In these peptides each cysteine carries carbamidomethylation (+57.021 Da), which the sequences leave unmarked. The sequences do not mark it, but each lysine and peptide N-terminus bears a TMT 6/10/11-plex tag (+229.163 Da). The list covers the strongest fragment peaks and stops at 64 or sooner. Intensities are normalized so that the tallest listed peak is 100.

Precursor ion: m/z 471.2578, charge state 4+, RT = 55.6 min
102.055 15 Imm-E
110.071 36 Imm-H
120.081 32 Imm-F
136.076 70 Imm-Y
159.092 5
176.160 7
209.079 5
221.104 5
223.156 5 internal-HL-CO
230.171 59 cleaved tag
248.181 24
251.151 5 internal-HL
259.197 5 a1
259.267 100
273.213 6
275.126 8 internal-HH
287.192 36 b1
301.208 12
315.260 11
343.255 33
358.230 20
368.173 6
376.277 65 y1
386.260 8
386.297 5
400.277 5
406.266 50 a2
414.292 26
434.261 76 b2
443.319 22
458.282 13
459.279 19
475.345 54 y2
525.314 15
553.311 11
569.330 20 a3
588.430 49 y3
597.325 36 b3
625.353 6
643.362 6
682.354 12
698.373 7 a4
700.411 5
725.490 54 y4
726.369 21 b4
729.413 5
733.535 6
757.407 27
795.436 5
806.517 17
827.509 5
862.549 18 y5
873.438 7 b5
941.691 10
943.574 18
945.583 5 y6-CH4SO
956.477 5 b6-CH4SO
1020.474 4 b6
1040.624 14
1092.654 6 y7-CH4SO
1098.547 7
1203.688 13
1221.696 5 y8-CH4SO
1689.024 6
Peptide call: GFYEFM(ox)HHLVK
Certainty: firm, 99%
PTMs: oxidation on M6 | Elemental formula: C84[13C]8H134N18[15N]2O20S | Mass error: +0.4 ppm | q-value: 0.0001 | Protein: High-affinity zinc uptake system ATP-binding protein ZnuC (znuC, O34946) | Location: 175-185 | Species: Bacillus subtilis | Observed mass: 1881.002 Da | Order not fixed by the main ion series: none

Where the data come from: This sample is of Bacillus subtilis PY79 origin. For digestion, trypsin was used. The spectra were recorded on Orbitrap Fusion.